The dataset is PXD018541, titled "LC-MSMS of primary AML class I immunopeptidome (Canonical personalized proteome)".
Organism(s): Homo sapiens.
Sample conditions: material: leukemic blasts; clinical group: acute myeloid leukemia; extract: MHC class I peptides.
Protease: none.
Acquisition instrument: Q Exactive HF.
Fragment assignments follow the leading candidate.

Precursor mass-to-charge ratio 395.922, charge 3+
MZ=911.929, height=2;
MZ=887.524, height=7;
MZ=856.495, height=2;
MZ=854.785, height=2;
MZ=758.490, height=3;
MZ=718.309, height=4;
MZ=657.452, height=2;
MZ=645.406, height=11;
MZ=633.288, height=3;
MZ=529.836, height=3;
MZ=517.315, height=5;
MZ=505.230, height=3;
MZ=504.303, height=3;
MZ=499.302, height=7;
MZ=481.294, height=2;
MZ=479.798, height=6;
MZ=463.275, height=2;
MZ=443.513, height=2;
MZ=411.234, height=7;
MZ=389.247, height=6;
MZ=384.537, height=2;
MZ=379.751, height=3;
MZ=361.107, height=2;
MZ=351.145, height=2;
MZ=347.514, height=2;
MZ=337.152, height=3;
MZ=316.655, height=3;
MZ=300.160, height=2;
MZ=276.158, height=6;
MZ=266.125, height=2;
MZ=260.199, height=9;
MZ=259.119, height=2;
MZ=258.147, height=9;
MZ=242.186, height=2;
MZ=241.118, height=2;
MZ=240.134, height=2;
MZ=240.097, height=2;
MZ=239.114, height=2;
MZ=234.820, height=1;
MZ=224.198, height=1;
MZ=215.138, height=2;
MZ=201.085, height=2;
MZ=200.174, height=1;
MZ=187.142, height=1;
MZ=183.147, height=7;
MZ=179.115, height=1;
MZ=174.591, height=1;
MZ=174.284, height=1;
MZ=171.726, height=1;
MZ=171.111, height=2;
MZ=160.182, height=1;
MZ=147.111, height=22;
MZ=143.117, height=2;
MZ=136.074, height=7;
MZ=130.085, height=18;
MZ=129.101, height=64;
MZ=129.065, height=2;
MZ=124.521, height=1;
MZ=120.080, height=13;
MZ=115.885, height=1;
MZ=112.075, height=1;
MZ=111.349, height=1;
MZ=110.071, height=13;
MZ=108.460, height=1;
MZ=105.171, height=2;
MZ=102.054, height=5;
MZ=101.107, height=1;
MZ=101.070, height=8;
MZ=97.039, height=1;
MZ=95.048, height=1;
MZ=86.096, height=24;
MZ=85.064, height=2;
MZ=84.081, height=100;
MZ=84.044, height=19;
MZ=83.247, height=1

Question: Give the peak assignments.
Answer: 147.11 = y1 +K; 260.20 = y2 +L; 389.25 = y3 +E; 517.32 = y4 +Q; 645.41 = y5 +K; 758.49 = y6 +L; 379.75 = y6++; 887.52 = y7 +E; 479.80 = y8++ +A; 130.09 = y1-NH3; 499.30 = y4-H2O; 411.23 = b4-NH3; 101.11 = a1; 200.17 = a2; 300.16 = int VAE; 84.04 = immonium E-H2O; 84.08 = immonium K-NH3; 86.10 = immonium L/I; 101.07 = immonium Q; 102.05 = immonium E

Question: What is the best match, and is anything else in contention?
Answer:
- KVAELKQELK (99%)

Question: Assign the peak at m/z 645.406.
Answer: The peak at m/z 645.406 is y5: the last 5 residues (KQELK), charge 1+.

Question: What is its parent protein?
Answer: Myocardin-related transcription factor A (MRTFA, Q969V6), residues 351 to 360.

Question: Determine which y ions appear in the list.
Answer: y1, y2, y3, y4, y5, y6, y7 and y8.